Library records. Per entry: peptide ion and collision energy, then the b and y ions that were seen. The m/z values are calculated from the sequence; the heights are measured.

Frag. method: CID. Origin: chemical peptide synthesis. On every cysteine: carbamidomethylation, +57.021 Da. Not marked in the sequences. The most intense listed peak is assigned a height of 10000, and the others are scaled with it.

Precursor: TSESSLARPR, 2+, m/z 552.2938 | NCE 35
- 175.119 | 638 y1
- 189.087 | 425 b2
- 272.172 | 2874 y2
- 306.701 | 319 y5²⁺
- 318.130 | 213 b3
- 350.217 | 745 y6²⁺
- 393.733 | 10000 y7²⁺
- 405.162 | 213 b4
- 428.273 | 638 y3
- 458.254 | 1702 y8²⁺
- 465.238 | 213 b9²⁺
- 499.310 | 1595 y4
- 501.770 | 1915 y9²⁺
- 605.278 | 213 b6
- 612.394 | 745 y5
- 676.315 | 213 b7
- 699.426 | 851 y6
- 786.458 | 958 y7
- 832.416 | 3191 b8
- 915.501 | 319 y8
- 929.469 | 745 b9

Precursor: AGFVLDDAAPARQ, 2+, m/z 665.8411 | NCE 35
- 276.134 | 300 b3
- 303.178 | 300 y2
- 374.215 | 200 y3
- 375.203 | 600 b4
- 471.267 | 10000 y4
- 488.287 | 900 b5
- 528.278 | 300 y10²⁺
- 542.305 | 3000 y5
- 592.807 | 1300 b12²⁺
- 601.812 | 700 y11²⁺
- 603.314 | 700 b6
- 613.342 | 1100 y6
- 630.323 | 400 y12²⁺
- 718.341 | 500 b7
- 728.369 | 1200 y7
- 789.378 | 1500 b8
- 843.396 | 3401 y8
- 860.415 | 6602 b9
- 956.480 | 2400 y9
- 957.468 | 1000 b10
- 1028.505 | 300 b11
- 1055.548 | 300 y10
- 1184.606 | 900 b12

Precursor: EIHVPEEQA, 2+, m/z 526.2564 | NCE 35
- 218.114 | 800 y2
- 240.134 | 400 b4²⁺
- 243.134 | 100 b2
- 347.156 | 700 y3
- 380.193 | 300 b3
- 405.193 | 400 y7²⁺
- 417.703 | 600 b7²⁺
- 461.735 | 1100 y8²⁺
- 476.199 | 800 y4
- 479.261 | 1300 b4
- 481.733 | 10000 b8²⁺
- 573.251 | 1000 y5
- 672.320 | 300 y6
- 705.357 | 400 b6
- 809.379 | 200 y7
- 834.399 | 1300 b7
- 962.458 | 200 b8

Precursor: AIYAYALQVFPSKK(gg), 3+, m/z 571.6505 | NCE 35
- 185.128 | 600 b2
- 261.156 | 500 y1
- 287.171 | 800 y4²⁺
- 348.192 | 500 b3
- 360.706 | 1200 y5²⁺
- 389.251 | 600 y2
- 410.240 | 200 y6²⁺
- 419.229 | 600 b4
- 474.269 | 400 y7²⁺
- 476.283 | 800 y3
- 530.811 | 700 y8²⁺
- 582.292 | 200 b5
- 647.861 | 2200 y10²⁺
- 653.329 | 500 b6
- 683.380 | 1400 y11²⁺
- 720.404 | 1200 y5
- 726.898 | 500 b13²⁺
- 764.912 | 10000 y12²⁺
- 766.413 | 600 b7
- 819.472 | 700 y6
- 821.454 | 300 y13²⁺
- 894.472 | 600 b8
- 993.540 | 900 b9
- 1140.609 | 200 b10

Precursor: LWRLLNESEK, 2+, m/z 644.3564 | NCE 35
- 276.155 | 700 y2
- 300.171 | 700 b2
- 341.724 | 200 b5²⁺
- 363.187 | 4299 y3
- 398.745 | 100 b6²⁺
- 456.272 | 3301 b3
- 463.266 | 100 b7²⁺
- 492.230 | 1300 y4
- 494.775 | 800 y8²⁺
- 506.782 | 400 b8²⁺
- 569.356 | 3301 b4
- 571.304 | 800 b9²⁺
- 587.814 | 2400 y9²⁺
- 606.273 | 3101 y5
- 682.440 | 4600 b5
- 719.357 | 1500 y6
- 796.483 | 3601 b6
- 832.441 | 3101 y7
- 925.525 | 9302 b7
- 988.542 | 1200 y8
- 1012.557 | 3999 b8
- 1141.600 | 10000 b9

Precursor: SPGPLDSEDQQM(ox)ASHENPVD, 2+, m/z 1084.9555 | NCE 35
- 330.166 | 800 y3
- 444.209 | 800 y4
- 452.250 | 400 b5
- 567.277 | 2200 b6
- 636.270 | 200 y11²⁺
- 710.310 | 1600 y6
- 783.352 | 800 b8
- 797.342 | 2200 y7
- 798.833 | 800 b15²⁺
- 801.820 | 200 y14²⁺
- 859.334 | 400 y15²⁺
- 863.355 | 1200 b16²⁺
- 868.380 | 2400 y8
- 898.379 | 3999 b9
- 915.876 | 200 y16²⁺
- 920.376 | 6602 b17²⁺
- 964.402 | 2600 y17²⁺
- 968.903 | 2200 b18²⁺
- 992.913 | 10000 y18²⁺
- 1015.415 | 1801 y9
- 1018.437 | 8198 b19²⁺
- 1026.438 | 1200 b10
- 1041.439 | 1801 y19²⁺
- 1143.474 | 600 y10
- 1154.496 | 1000 b11
- 1271.532 | 2200 y11
- 1301.531 | 800 b12
- 1372.568 | 1200 b13
- 1386.559 | 2000 y12
- 1459.601 | 600 b14
- 1515.602 | 600 y13
- 1596.659 | 800 b15
- 1602.634 | 4199 y14
- 1717.661 | 1400 y15
- 1725.702 | 1200 b16
- 1839.745 | 1600 b17
- 1984.819 | 400 y18

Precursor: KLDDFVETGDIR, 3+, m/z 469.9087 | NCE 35
- 175.119 | 690 y1
- 242.186 | 345 b2
- 281.153 | 2759 y5²⁺
- 288.203 | 4656 y2
- 310.158 | 172 b5²⁺
- 345.674 | 2413 y6²⁺
- 357.213 | 862 b3
- 359.692 | 2932 b6²⁺
- 395.209 | 690 y7²⁺
- 403.230 | 1379 y3
- 424.213 | 3103 b7²⁺
- 460.251 | 6035 y4
- 472.240 | 690 b4
- 474.737 | 1035 b8²⁺
- 503.248 | 690 b9²⁺
- 560.761 | 345 b10²⁺
- 561.299 | 4312 y5
- 583.770 | 172 y10²⁺
- 617.304 | 345 b11²⁺
- 619.309 | 10000 b5
- 690.342 | 2585 y6
- 718.377 | 6035 b6
- 847.420 | 1724 b7

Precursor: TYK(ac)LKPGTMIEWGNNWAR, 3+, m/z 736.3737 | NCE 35
- 216.621 | 100 y3²⁺
- 246.156 | 800 y2
- 265.118 | 100 b2
- 330.664 | 200 y5²⁺
- 338.705 | 200 b5²⁺
- 359.175 | 400 y6²⁺
- 387.231 | 700 b6²⁺
- 415.742 | 300 b7²⁺
- 432.235 | 1600 y3
- 435.224 | 300 b3
- 452.215 | 1899 y7²⁺
- 466.266 | 400 b8²⁺
- 516.736 | 400 y8²⁺
- 531.786 | 1500 b9²⁺
- 546.278 | 1400 y4
- 548.308 | 1100 b4
- 573.278 | 1899 y9²⁺
- 588.328 | 2600 b10²⁺
- 638.798 | 1801 y10²⁺
- 652.850 | 5098 b11²⁺
- 660.321 | 3000 y5
- 676.403 | 6099 b5
- 689.322 | 1100 y11²⁺
- 717.343 | 10000 y6
- 745.889 | 800 b12²⁺
- 766.359 | 7202 y13²⁺
- 773.456 | 500 b6
- 774.400 | 1700 b13²⁺
- 830.477 | 900 b7
- 831.421 | 900 b14²⁺
- 886.949 | 700 y15²⁺
- 888.443 | 1500 b15²⁺
- 903.422 | 6401 y7
- 931.525 | 700 b8
- 972.001 | 1000 y16²⁺
- 981.483 | 2400 b16²⁺
- 1017.001 | 2100 b17²⁺
- 1032.465 | 3301 y8
- 1053.533 | 300 y17²⁺
- 1062.565 | 1600 b9
- 1145.549 | 1000 y9
- 1175.649 | 1100 b10
- 1276.589 | 300 y10
- 1304.692 | 700 b11

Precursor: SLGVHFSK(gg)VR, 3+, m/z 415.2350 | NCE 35
- 175.119 | 100 y1
- 201.123 | 2700 b2
- 258.145 | 200 b3
- 274.187 | 100 y2
- 357.213 | 100 b4
- 375.716 | 300 y5²⁺
- 444.246 | 1000 y6²⁺
- 494.272 | 400 b5
- 516.325 | 100 y3
- 522.291 | 10000 y8²⁺
- 578.833 | 900 y9²⁺
- 603.357 | 200 y4
- 750.426 | 200 y5

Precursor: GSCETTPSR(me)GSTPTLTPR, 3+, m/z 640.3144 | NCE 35
- 243.655 | 100 y4²⁺
- 272.172 | 400 y2
- 294.179 | 100 y5²⁺
- 305.091 | 500 b3
- 342.706 | 3899 y6²⁺
- 373.219 | 800 y3
- 393.229 | 1100 y7²⁺
- 434.134 | 1700 b4
- 436.745 | 300 y8²⁺
- 465.256 | 200 y9²⁺
- 486.303 | 1400 y4
- 495.719 | 1000 b9²⁺
- 524.230 | 600 b10²⁺
- 535.182 | 1801 b5
- 550.315 | 200 y10²⁺
- 567.746 | 900 b11²⁺
- 587.351 | 2100 y5
- 593.831 | 1600 y11²⁺
- 618.270 | 10000 b12²⁺
- 642.357 | 300 y12²⁺
- 666.796 | 500 b13²⁺
- 684.404 | 5801 y6
- 692.881 | 7300 y13²⁺
- 717.320 | 900 b14²⁺
- 733.282 | 400 b7
- 743.405 | 8101 y14²⁺
- 773.862 | 900 b15²⁺
- 785.452 | 1000 y7
- 807.926 | 3201 y15²⁺
- 820.314 | 300 b8
- 824.386 | 600 b16²⁺
- 872.484 | 500 y8
- 872.912 | 400 b17²⁺
- 887.941 | 1400 y16²⁺
- 929.505 | 1100 y9
- 931.457 | 100 y17²⁺
- 990.431 | 100 b9
- 1134.484 | 300 b11
- 1235.532 | 1200 b12

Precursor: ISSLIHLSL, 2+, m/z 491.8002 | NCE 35
- 201.123 | 3101 b2
- 219.134 | 1100 y2
- 288.155 | 300 b3
- 332.218 | 400 y3
- 348.226 | 100 y6²⁺
- 382.737 | 10000 b7²⁺
- 391.742 | 400 y7²⁺
- 401.239 | 900 b4
- 426.253 | 2400 b8²⁺
- 435.258 | 600 y8²⁺
- 469.277 | 3401 y4
- 514.324 | 800 b5
- 582.361 | 2500 y5
- 651.382 | 1100 b6
- 695.445 | 1000 y6
- 764.466 | 1600 b7
- 782.477 | 8301 y7
- 851.499 | 2100 b8
- 869.509 | 2900 y8